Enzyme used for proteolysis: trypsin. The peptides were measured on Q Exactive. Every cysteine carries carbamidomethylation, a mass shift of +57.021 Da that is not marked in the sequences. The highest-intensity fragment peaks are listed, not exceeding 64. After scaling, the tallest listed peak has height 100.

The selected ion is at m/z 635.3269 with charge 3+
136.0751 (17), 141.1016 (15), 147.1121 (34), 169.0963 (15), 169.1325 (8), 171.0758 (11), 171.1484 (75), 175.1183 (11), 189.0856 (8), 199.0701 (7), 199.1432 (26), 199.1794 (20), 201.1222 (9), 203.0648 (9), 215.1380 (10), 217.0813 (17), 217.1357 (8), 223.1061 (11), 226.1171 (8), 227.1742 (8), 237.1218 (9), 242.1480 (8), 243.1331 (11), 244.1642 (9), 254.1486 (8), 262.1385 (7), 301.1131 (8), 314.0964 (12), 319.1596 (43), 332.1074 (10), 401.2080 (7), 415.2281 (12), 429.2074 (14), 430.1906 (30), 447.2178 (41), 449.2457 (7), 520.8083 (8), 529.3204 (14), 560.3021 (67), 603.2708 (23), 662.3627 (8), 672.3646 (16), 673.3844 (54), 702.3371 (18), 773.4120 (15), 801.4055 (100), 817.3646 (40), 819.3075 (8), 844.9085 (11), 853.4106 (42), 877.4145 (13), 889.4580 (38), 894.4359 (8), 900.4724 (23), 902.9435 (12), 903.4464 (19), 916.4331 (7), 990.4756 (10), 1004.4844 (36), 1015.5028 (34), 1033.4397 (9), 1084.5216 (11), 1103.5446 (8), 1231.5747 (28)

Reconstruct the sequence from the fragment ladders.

With a charge of 3+, the precursor at m/z 635.3269 amounts to 1902.959 Da as a neutral molecule.

y ions: C-terminus first, starting mass water plus a proton (19.018):
y1 147.1121: +128.0943 = K
y2 262.1385: +115.0264 = D
y3 319.1596: +57.0211 = G
y4 447.2178: +128.0582 = Q
y5 560.3021: +113.0843 = L/I
y6 673.3844: +113.0823 = L/I
y8 889.4580: +216.0736 = a gap consistent with D + T, or E + S
y9 1004.4844: +115.0264 = D
y10 1103.5446: +99.0602 = V
Mass difference, last y ion to MH+: 800.42 = residues not identified by this step

In the b series, reading runs from the N-terminus and begins at a proton (1.007):
b2 199.1432: +198.1359 = tentatively V + V
b(n) 672.3646: +473.2214 = residues not identified by this step
b(n) 801.4055: +129.0409 = E
b(n) 900.4724: +99.0669 = V
b(n) 1015.5028: +115.0304 = D
b(n) 1231.5747: +216.0719 = a gap consistent with D + T, or E + S

These singly charged ions give only part of the sequence: <gap 198.1359><gap 473.2214>EVD<gap 216.0719>LLQGDK. Read L as L or I.

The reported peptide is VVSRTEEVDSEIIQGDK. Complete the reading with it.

198.1359 Da is VV, whose residues add up to 198.137.
473.2214 Da is SRTE, whose residues add up to 473.223.
216.0719 Da is SE, whose residues add up to 216.075.
Total: 1902.953 Da calculated, 1902.959 Da from the precursor.

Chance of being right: 99%
Fragment matches:
147.11  y1
171.15  a2
189.09  int SE-28
199.07  int SE-18
199.14  b2
199.18  int II-28
203.06  int DS
215.14  int EI-28
217.08  int SE
227.17  int II
242.15  int IQ
243.13  int EI
262.14  y2
301.11  int QGD
314.10  int DSE-18
319.16  y3
332.11  int DSE
401.21  b7^2
429.21  y4-18
430.19  y4-17
447.22  y4
560.30  y5
672.36  b6
673.38  y6
773.41  a7
801.41  b7
853.41  y15^2
889.46  y8
894.44  y16-17^2
900.47  b8
902.94  y16^2
903.45  y16^2 iso1
1004.48  y9
1015.50  b9
1084.52  b10-18
1103.54  y10
1231.57  b11